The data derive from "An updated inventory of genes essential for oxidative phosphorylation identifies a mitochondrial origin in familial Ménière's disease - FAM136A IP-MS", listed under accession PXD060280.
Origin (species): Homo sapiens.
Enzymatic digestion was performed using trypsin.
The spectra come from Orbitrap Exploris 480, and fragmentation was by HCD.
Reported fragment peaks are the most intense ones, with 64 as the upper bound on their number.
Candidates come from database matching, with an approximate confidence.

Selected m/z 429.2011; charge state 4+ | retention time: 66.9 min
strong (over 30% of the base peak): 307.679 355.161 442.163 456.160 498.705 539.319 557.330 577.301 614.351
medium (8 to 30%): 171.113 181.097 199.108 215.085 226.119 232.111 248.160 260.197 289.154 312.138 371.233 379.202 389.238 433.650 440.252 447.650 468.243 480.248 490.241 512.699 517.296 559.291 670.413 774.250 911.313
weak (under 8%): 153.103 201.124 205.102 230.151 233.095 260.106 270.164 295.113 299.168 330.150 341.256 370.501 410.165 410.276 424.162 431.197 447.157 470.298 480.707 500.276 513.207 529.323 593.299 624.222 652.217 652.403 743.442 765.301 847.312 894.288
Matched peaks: 248.160 -> y2 +TK, 379.202 -> y3 +M, 480.248 -> y4 +T, 577.301 -> y5 +P, 289.154 -> y5^2, 260.106 -> b2 +C[+57.0215]V, 774.250 -> b6, 911.313 -> b7 +H, 456.160 -> b7^2, 512.699 -> b8^2 +L, 230.151 -> y2-18, 181.097 -> y3-18^2, 559.291 -> y5-18, 847.312 -> b7-64, 447.157 -> b7-18^2, 232.111 -> a2, 312.138 -> PTM-18 internal, 330.150 -> PTM internal, 431.197 -> PTMT internal
Likeliest peptide: C[+57.0215]VDDHM[+15.9949]HLIPTMTK
P(correct): 0.99
PTMs: carbamidomethylation on C1 and oxidation on M6
Formula: C71H116N20O23S3
Mass error: +4.0 ppm
Share of listed intensity explained: 34%
Backbone bonds with an ion: 8 of 13
Protein: Protein FAM136A (FAM136A, Q96C01)
Location: 114-127
Taxon: Homo sapiens